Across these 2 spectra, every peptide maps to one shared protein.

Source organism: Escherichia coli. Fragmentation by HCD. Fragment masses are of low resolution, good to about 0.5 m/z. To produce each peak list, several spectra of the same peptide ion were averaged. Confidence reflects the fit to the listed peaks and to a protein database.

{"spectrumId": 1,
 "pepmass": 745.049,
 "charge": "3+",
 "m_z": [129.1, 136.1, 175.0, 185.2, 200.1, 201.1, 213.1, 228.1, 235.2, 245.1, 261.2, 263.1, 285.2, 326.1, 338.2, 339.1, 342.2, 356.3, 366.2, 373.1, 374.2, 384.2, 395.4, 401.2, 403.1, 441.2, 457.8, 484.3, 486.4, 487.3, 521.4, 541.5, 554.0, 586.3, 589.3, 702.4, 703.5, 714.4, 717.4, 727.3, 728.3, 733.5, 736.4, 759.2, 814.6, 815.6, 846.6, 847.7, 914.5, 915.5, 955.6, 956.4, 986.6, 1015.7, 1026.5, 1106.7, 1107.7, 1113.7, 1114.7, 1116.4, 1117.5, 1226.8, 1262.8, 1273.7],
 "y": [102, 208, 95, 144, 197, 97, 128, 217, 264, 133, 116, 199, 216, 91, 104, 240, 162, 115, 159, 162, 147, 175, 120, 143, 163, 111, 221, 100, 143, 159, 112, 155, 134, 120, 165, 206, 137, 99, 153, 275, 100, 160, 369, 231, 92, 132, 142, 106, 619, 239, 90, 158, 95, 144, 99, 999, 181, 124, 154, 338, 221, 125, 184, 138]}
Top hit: LDLVYLPM(+15.99)GVTTPDIWGGNR, 99%
Explained peaks:
175.0 → y1 +R
403.1 → y4 +GGN
589.3 → y5 +W
702.4 → y6 +I
914.5 → y8 +PD
457.8 → y8^2+
1015.7 → y9 +T
1116.4 → y10 +T
759.2 → y14^2+
815.6 → y15^2+ +L
342.2 → b3 +LDL
441.2 → b4 +V
717.4 → b6 +YL
814.6 → b7 +P
586.3 → b5-H2O
136.1 → imm Y
915.5 → y8 M+1

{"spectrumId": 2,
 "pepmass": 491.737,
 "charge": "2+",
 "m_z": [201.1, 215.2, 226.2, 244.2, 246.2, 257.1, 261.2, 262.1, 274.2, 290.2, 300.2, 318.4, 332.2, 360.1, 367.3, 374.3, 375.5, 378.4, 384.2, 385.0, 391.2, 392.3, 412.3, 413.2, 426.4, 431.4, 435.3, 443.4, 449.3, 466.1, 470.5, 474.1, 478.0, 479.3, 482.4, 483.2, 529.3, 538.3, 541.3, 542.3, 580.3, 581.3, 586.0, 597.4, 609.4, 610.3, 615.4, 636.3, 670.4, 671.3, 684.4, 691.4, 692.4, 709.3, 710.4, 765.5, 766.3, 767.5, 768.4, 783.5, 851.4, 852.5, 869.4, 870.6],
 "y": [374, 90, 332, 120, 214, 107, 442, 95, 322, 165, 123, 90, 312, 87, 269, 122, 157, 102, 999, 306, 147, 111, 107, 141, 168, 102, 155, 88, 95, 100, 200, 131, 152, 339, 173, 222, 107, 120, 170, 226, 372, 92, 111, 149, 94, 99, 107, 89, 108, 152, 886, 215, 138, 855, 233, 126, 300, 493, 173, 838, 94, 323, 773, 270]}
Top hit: LC(+57.02)ETFANK, 99%
Explained peaks:
261.2 → y2 +NK
332.2 → y3 +A
479.3 → y4 +F
580.3 → y5 +T
709.3 → y6 +E
869.4 → y7 +C(+57.02)
435.3 → y7^2+
274.2 → b2 +LC(+57.02)
244.2 → y2-NH3
851.4 → y7-H2O
246.2 → a2
581.3 → y5 M+1
710.4 → y6 M+1
870.6 → y7 M+1

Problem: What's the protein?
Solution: Quinoprotein glucose dehydrogenase (gcd, P15877).

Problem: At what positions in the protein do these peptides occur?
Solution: LCETFANK (309-316), LDLVYLPMGVTTPDIWGGNR (413-432).

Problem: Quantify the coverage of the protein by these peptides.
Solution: They cover 28 of 796 residues (4%).